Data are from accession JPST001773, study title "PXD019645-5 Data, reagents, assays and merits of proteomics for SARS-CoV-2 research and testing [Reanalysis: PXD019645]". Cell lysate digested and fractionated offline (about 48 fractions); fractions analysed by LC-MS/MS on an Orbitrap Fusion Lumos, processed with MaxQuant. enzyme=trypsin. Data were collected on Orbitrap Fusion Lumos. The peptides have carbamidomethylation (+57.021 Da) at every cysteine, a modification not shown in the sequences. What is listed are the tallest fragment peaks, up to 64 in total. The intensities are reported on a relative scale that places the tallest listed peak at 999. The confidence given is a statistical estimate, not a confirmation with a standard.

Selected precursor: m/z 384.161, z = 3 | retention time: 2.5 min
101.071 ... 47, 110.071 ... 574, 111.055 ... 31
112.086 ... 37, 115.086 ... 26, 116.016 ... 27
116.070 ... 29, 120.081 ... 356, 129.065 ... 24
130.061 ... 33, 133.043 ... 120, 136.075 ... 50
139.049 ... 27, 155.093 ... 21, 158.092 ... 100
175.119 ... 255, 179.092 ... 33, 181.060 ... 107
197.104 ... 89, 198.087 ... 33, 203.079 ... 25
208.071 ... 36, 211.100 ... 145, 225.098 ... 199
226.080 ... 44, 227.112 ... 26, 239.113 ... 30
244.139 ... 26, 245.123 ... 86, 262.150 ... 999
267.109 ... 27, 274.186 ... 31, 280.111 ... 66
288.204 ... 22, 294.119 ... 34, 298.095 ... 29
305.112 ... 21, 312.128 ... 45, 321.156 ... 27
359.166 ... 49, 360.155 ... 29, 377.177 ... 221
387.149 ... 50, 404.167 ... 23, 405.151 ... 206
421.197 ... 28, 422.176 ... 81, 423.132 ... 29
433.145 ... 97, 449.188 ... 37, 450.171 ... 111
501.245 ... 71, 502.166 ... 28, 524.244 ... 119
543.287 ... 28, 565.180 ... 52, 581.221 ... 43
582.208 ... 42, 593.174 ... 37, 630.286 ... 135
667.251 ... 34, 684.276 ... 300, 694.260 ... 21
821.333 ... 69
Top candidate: QNSHCFDSR
ID confidence: 99%
Alternatives: -
PTMs: only the fixed ones
Molecular formula: C45H67N17O17S
Calculated mass: 1149.4622 Da
Precursor neutral mass: 1149.461 Da
Ions assigned:
101.071 ... 47 a_1, 110.071 ... 574 imm(H), 111.055 ... 31 n/a
112.086 ... 37 imm(R-NH3), 115.086 ... 26 n/a, 116.016 ... 27 n/a
116.070 ... 29 n/a, 120.081 ... 356 imm(F), 129.065 ... 24 n/a
130.061 ... 33 n/a, 133.043 ... 120 imm(C(cam)), 136.075 ... 50 n/a
139.049 ... 27 n/a, 155.093 ... 21 n/a, 158.092 ... 100 y_1-NH3
175.119 ... 255 y_1, 179.092 ... 33 n/a, 181.060 ... 107 n/a
197.104 ... 89 n/a, 198.087 ... 33 n/a, 203.079 ... 25 n/a
208.071 ... 36 n/a, 211.100 ... 145 n/a, 225.098 ... 199 b_2-H2O
226.080 ... 44 b_2-NH3, 227.112 ... 26 n/a, 239.113 ... 30 n/a
244.139 ... 26 y_2-H2O, 245.123 ... 86 y_2-NH3, 262.150 ... 999 y_2
267.109 ... 27 n/a, 274.186 ... 31 n/a, 280.111 ... 66 n/a
288.204 ... 22 n/a, 294.119 ... 34 n/a, 298.095 ... 29 HC internal
305.112 ... 21 b_5-H2O++, 312.128 ... 45 b_3-H2O, 321.156 ... 27 n/a
359.166 ... 49 y_3-H2O, 360.155 ... 29 n/a, 377.177 ... 221 y_3
387.149 ... 50 n/a, 404.167 ... 23 n/a, 405.151 ... 206 n/a
421.197 ... 28 n/a, 422.176 ... 81 n/a, 423.132 ... 29 CFD internal
433.145 ... 97 n/a, 449.188 ... 37 b_4-H2O, 450.171 ... 111 b_4-NH3
501.245 ... 71 n/a, 502.166 ... 28 n/a, 524.244 ... 119 y_4
543.287 ... 28 n/a, 565.180 ... 52 n/a, 581.221 ... 43 n/a
582.208 ... 42 n/a, 593.174 ... 37 n/a, 630.286 ... 135 n/a
667.251 ... 34 y_5-NH3, 684.276 ... 300 y_5, 694.260 ... 21 n/a
821.333 ... 69 y_6